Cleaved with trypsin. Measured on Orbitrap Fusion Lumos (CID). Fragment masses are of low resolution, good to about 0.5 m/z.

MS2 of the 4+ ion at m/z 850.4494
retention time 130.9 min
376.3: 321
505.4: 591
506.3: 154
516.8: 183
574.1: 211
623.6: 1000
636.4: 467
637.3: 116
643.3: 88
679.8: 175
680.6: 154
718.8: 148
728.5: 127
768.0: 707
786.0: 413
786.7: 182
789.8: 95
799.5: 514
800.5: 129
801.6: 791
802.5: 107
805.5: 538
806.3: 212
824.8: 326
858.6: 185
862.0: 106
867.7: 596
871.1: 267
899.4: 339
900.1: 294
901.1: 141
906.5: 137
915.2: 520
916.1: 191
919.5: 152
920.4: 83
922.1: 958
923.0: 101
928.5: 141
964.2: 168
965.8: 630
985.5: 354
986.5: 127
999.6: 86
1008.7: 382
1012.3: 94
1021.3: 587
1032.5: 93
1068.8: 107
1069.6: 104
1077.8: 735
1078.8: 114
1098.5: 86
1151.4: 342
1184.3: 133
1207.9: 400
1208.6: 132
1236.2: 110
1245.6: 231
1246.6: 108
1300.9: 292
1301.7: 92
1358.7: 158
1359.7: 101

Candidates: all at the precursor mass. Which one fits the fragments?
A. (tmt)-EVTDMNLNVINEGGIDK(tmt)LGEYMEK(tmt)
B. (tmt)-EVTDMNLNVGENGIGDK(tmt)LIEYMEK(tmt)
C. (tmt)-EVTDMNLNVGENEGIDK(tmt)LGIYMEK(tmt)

A, namely (tmt)-EVTDMNLNVINEGGIDK(tmt)LGEYMEK(tmt). b and y ions matched to peaks: 28 for A, 16 for B and 13 for C.

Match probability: 0.99
Peak labels: [(376.3, "y1+"), (505.4, "y2+"), (506.3, "y2+ M+1"), (636.4, "y3+"), (637.3, "y3+ M+1"), (643.3, "y13+++"), (718.8, "y15+++"), (728.5, "y8++"), (786.0, "y9++"), (789.8, "y17+++"), (799.5, "y4+"), (800.5, "y4+ M+1"), (801.6, "b12++"), (805.5, "b5+"), (858.6, "b14++"), (871.1, "y11++"), (899.4, "y12++"), (915.2, "b15++"), (919.5, "b6+"), (920.4, "b6+ M+1"), (928.5, "y5+"), (964.2, "y13++"), (985.5, "y6+"), (986.5, "y6+ M+1"), (1021.3, "y14++"), (1032.5, "b7+"), (1077.8, "y15++"), (1098.5, "y7+"), (1151.4, "b17++"), (1184.3, "y17++"), (1207.9, "b18++"), (1236.2, "b19++"), (1245.6, "b9+"), (1246.6, "b9+ M+1"), (1300.9, "b20++"), (1358.7, "b10+"), (1359.7, "b10+ M+1")]